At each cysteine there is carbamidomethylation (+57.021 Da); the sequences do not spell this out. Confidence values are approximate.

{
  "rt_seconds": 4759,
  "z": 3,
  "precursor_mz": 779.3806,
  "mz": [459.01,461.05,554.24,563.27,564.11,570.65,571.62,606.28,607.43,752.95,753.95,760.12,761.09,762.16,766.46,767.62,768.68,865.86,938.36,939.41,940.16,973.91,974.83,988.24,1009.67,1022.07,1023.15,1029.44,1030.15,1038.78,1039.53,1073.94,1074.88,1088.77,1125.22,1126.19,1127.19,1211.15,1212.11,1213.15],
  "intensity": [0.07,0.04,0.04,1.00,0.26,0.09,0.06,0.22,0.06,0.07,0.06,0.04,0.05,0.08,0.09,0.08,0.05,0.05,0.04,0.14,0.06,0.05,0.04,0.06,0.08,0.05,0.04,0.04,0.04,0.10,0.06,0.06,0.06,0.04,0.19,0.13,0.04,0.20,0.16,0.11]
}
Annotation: y5 461.05; y11 1125.22; y11 2+ 563.27; y17 2+ 865.86; y18 2+ +F 939.41; y21 2+ +LGV 1073.94; b4 459.01; b10 2+ 570.65; b11 +A 1211.15; b11 2+ 606.28; b17 2+ 938.36; b18 2+ +A 973.91; y11 isotope 1126.19; b11 isotope 1212.11
ID: (+42.01)-M(+15.99)LGVFNSSM(+15.99)VAPPEELVAAGSR - 60% or anything else - 40%

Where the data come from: Proteins were proteolysed with trypsin. The fragments were produced by CID. Fragment m/z values are accurate only to about 0.5.